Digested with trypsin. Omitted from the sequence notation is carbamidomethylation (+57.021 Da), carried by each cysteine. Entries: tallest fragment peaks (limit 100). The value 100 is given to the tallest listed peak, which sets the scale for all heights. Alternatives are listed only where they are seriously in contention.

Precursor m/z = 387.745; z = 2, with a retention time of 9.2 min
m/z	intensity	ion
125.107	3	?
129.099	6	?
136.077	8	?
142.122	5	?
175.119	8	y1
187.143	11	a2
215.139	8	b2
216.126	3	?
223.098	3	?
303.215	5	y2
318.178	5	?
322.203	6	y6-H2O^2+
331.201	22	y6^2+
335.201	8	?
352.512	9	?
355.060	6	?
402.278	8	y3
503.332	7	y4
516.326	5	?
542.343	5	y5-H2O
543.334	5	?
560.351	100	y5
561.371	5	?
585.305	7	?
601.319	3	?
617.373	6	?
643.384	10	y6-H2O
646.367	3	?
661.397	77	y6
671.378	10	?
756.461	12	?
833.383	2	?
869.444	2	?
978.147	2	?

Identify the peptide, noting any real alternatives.
- ITGTVKR, 0.99

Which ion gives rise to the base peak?
m/z 560.351 is labelled y5, which refers to the last 5 residues (GTVKR), charge 1+.

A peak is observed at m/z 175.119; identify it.
That peak, m/z 175.119, is y1: the last residue (R), charge 1+.